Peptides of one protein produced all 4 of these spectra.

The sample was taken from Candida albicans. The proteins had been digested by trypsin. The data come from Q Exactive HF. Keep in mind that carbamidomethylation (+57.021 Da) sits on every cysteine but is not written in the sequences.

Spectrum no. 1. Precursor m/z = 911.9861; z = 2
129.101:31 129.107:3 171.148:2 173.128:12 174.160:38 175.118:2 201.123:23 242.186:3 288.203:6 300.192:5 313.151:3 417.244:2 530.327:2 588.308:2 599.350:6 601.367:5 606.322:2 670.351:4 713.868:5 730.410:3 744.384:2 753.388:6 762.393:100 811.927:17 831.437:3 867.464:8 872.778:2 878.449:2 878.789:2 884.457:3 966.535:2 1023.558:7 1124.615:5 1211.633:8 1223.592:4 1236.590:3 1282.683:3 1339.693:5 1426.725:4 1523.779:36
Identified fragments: y1 +R 175.12; y2 +L 288.20; y3 +E 417.24; y4 +L 530.33; y5 +A 601.37; y6 +E 730.41; y7 +H 867.46; y8 +V 966.54; y9 +G 1023.56; y10 +T 1124.62; y11 +S 1211.63; y11 2+ 606.32; y12 +A 1282.68; y13 +G 1339.69; y13 2+ 670.35; y14 +S 1426.73; y14 2+ 713.87; y15 +P 1523.78; y15 2+ 762.39; y16 2+ +V 811.93; b2 +SI 201.12; b3 +V 300.19; y15-H2O 2+ 753.39; a2 173.13; PSGA internal 313.15
Match: SIVPSGASTGVHEALELR 99%

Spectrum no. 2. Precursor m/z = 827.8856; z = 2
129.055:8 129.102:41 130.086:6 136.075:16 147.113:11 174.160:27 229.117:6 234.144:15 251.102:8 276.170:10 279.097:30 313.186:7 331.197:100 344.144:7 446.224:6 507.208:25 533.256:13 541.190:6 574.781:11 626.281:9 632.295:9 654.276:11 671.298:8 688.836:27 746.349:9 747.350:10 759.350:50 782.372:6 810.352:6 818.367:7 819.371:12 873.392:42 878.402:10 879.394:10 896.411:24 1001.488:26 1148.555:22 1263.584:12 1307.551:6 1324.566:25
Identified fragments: y1 +K 147.11; y2 +S 234.14; y3 +P 331.20; y4 +D 446.22; y5 +S 533.26; y7 +PE 759.35; y8 +N 873.39; y9 +K 1001.49; y10 +F 1148.56; y10 2+ 574.78; y11 +D 1263.58; y11 2+ 632.30; y12 2+ +L 688.84; y13 2+ +D 746.35; b2 +YD 279.10; b4 +LD 507.21; b5 +F 654.28; b6 +K 782.37; b7 +N 896.41; b11 1324.57; y1-H2O 129.10; y1-NH3 130.09; y3-H2O 313.19; b7-H2O 878.40; b7-NH3 879.39; b11-NH3 1307.55; a2 251.10; a5 626.28; prec-NH3 2+ 819.37; DL internal 229.12; FK internal 276.17; DLD internal 344.14; immonium Y 136.08
Match: YDLDFKNPESDPSK 99%

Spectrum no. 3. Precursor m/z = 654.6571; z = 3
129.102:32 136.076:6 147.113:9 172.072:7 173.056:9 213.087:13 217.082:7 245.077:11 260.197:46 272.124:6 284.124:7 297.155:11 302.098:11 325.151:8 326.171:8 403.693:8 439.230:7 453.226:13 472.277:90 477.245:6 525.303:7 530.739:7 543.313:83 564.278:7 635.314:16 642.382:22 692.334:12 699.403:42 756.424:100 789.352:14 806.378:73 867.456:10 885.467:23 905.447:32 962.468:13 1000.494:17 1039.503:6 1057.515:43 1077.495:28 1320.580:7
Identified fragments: y1 +K 147.11; y2 +I 260.20; y4 +PD 472.28; y5 +A 543.31; y6 +V 642.38; y7 +G 699.40; y8 +G 756.42; y9 +E 885.47; y10 +D 1000.49; y11 +G 1057.52; b4 477.25; b5 +S 564.28; b6 +A 635.31; b7 +G 692.33; b8 +N 806.38; b8 2+ 403.69; b9 +V 905.45; b9 2+ 453.23; b10 +G 962.47; b11 +D 1077.50; b14 +EGG 1320.58; y1-H2O 129.10; y5-H2O 525.30; y9-H2O 867.46; y11-H2O 1039.50; b8-NH3 789.35; b11-NH3 2+ 530.74; GN internal 172.07; GD internal 173.06; PD internal 213.09; DE-CO internal 217.08; DE internal 245.08; VGD internal 272.12; APD internal 284.12; GDE internal 302.10; PDI internal 326.17; immonium Y 136.08
Match: KYGQSAGNVGDEGGVAPDIK 99%

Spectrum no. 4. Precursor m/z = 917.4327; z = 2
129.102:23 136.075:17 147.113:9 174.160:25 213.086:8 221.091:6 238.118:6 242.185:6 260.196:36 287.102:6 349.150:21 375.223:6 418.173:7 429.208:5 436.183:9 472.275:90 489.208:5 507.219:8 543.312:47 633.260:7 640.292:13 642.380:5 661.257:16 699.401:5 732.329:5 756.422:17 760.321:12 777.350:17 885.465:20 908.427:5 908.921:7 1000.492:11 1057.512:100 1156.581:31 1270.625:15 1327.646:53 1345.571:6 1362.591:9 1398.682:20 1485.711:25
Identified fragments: y1 +K 147.11; y2 +I 260.20; y3 +D 375.22; y4 +P 472.28; y5 +A 543.31; y6 +V 642.38; y7 +G 699.40; y8 +G 756.42; y9 +E 885.47; y10 +D 1000.49; y11 +G 1057.51; y12 +V 1156.58; y13 +N 1270.63; y14 +G 1327.65; y15 +A 1398.68; y16 +S 1485.71; b2 +YG 221.09; b3 +Q 349.15; b4 +S 436.18; b5 +A 507.22; b8 +GNV 777.35; b15 1362.59; y1-H2O 129.10; y2-H2O 242.19; b4-H2O 418.17; b5-H2O 489.21; b7-NH3 661.26; b8-NH3 760.32; b15-NH3 1345.57; prec-H2O 2+ 908.43; prec-NH3 2+ 908.92; PD internal 213.09; immonium Y 136.08
Match: YGQSAGNVGDEGGVAPDIK 99%

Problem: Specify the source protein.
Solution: Enolase 1 (ENO1, P30575).

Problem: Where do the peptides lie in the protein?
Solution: SIVPSGASTGVHEALELR (34-51), KYGQSAGNVGDEGGVAPDIK (202-221), YGQSAGNVGDEGGVAPDIK (203-221), YDLDFKNPESDPSK (260-273).

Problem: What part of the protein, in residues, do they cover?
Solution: A total of 52 of 440 residues (12%).